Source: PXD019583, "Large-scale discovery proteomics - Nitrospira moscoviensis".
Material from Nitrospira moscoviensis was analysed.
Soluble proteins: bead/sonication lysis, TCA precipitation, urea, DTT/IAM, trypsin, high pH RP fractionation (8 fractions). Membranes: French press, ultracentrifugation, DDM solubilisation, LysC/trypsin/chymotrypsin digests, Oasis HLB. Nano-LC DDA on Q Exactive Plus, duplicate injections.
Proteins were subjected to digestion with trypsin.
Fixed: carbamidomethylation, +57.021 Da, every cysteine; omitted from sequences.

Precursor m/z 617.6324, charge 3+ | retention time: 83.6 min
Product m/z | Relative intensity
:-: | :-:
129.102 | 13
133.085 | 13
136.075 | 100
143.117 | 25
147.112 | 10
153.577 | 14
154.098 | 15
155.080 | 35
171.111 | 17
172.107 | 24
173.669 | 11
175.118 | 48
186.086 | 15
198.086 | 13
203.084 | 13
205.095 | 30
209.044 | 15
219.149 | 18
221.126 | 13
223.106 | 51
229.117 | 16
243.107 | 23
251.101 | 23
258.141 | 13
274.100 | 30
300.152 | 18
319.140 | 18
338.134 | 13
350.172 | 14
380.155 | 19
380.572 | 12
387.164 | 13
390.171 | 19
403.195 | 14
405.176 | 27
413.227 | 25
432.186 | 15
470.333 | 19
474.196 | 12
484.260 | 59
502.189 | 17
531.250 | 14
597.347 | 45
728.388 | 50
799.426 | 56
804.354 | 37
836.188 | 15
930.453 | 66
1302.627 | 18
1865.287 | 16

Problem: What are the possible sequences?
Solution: QASYVASDVMAMLAHTR (confidence 99%)

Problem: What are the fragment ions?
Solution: 136.075 Imm-Y, 143.117 internal-VA-CO, 171.111 internal-VA, 172.107 a2, 175.118 y1, 203.084 internal-MA, 223.106 internal-SY-CO, 251.101 internal-SY, 350.172 internal-SYV, 413.227 y3, 432.186 b4-H2O, 484.260 y4, 531.250 b5-H2O, 597.347 y5, 728.388 y6, 799.426 y7, 804.354 b8-H2O, 930.453 y8, 1302.627 y12

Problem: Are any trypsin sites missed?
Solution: Zero missed sites.

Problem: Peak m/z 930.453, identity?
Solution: The peak at m/z 930.453 is assigned to y8, which represents the last 8 residues (MAMLAHTR), charge 1+.